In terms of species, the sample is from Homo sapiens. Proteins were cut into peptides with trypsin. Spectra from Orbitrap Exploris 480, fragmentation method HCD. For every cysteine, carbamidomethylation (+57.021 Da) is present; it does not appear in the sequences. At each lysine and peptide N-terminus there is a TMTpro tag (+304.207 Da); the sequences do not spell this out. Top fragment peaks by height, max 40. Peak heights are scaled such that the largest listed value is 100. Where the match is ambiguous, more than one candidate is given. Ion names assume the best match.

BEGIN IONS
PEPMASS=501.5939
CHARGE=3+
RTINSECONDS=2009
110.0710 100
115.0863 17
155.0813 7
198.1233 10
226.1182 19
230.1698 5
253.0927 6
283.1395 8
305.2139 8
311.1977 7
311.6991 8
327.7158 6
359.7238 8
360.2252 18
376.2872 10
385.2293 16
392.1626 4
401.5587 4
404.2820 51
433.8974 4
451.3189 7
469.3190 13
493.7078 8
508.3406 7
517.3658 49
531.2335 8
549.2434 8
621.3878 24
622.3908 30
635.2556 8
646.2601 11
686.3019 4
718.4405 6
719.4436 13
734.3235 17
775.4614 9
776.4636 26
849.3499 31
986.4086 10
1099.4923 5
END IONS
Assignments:
y5 635.2556
y6 734.3235
y7 849.3499
y8 986.4086
y8^2 493.7078
y9 1099.4923
b1 404.2820
b2 517.3658
b3^2 327.7158
b4^2 385.2293
a1 376.2872
internal HD 253.0927
internal DVCR 531.2335
imm(H) 110.0710
whole tag 305.2139
First choice: VIHDVCRNGE
Confidence in the match: firm, 99%
Lower-ranked matches: none close
Molecular formula: C56[13C]7H104N18[15N]2O20S
Mass error: -2.2 ppm
Cleavages seen: 5 of 9
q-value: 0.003
Neutral mass: 1501.760 Da
Order taken from the database: C6-E10